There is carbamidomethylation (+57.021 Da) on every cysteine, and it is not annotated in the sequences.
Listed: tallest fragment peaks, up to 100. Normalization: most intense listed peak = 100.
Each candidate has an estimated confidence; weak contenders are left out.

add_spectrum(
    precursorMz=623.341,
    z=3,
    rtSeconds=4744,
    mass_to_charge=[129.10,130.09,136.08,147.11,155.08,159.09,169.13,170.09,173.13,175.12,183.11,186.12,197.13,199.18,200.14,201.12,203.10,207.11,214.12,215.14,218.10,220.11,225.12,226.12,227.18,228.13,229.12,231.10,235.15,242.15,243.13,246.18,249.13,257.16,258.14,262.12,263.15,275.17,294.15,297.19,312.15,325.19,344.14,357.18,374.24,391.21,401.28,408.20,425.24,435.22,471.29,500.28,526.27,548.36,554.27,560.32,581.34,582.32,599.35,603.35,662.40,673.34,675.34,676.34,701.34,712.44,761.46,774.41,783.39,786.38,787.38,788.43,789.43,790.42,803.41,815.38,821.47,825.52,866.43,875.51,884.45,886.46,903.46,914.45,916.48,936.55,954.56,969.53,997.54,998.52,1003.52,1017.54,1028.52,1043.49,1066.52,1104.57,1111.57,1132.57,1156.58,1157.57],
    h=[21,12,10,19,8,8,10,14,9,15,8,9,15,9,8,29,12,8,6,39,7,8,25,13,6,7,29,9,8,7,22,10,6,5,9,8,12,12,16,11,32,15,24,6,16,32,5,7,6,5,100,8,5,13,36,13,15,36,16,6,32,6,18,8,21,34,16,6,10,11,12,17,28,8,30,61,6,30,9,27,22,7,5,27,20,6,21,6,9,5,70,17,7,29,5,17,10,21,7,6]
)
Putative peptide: [+26.0157]-VHQYFNVELIQPGAVK
Conf.: 85%
Monoisotopic mass: 1866.9992 Da
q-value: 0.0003
Protein: Complement C3 (C3, P01024)
Protein positions: 1463-1478
Species: Homo sapiens
Residues the ladder does not order: V1-H2, G13-A14
Fragment assignments:
147.11  y(1)
246.18  y(2)
374.24  y(4)
471.29  y(5)
599.35  y(6)
712.44  y(7)
825.52  y(8)
954.56  y(9)
263.15  b(2)
391.21  b(3)
554.27  b(4)
701.34  b(5)
815.38  b(6)
408.20  b(6) 2+
914.45  b(7)
1043.49  b(8)
1156.58  b(9)
129.10  y(1)-H2O
130.09  y(1)-NH3
582.32  y(6)-NH3
936.55  y(9)-H2O
803.41  b(14)-NH3 2+
235.15  a(2)
673.34  a(5)
787.38  a(6)
886.46  a(7)
226.12  int PGA
228.13  int GAV
325.19  int PGAV
136.08  imm. Y

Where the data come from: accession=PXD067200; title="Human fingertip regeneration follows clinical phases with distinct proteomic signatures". Origin (species): Homo sapiens. Conditions of this sample: material: wound fluid; clinical group: fingertip amputation wound; treatment: silicone finger cap. Cleaved with trypsin. Spectrometer: Q Exactive HF.